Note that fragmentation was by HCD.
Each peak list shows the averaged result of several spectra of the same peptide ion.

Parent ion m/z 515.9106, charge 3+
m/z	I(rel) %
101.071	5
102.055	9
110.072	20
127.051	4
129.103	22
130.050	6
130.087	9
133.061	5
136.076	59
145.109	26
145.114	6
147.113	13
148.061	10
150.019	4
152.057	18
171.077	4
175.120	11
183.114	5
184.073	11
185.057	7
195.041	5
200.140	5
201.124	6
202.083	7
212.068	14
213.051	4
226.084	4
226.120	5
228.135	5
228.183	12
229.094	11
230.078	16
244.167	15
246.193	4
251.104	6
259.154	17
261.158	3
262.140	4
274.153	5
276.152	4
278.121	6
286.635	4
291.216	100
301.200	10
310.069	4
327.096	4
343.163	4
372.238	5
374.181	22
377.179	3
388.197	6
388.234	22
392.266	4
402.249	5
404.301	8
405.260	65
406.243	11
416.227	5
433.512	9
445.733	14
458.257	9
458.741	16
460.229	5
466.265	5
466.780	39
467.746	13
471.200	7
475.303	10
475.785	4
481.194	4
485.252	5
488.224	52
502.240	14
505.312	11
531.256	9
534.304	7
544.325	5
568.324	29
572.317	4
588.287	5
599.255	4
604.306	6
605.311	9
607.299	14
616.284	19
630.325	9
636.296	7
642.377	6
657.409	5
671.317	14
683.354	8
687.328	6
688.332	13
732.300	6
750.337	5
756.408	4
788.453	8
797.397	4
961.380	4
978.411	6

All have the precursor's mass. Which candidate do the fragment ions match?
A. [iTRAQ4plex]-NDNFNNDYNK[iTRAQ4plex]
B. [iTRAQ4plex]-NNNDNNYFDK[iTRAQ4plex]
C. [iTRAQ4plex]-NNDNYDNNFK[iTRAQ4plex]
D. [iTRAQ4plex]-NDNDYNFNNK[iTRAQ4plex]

It's A: [iTRAQ4plex]-NDNFNNDYNK[iTRAQ4plex].

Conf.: 99%
Ion assignments: immonium Y (136.076), intact tag (145.109), b1 (259.154), y3-NH3++ (276.152), y1 (291.216), b2 (374.181), y2-NH3 (388.234), y2 (405.260), a3 (460.229), b3-NH3 (471.200), b3 (488.224), y3 (568.324), y4 (683.354), y5 (797.397), b7-NH3 (961.380), b7 (978.411)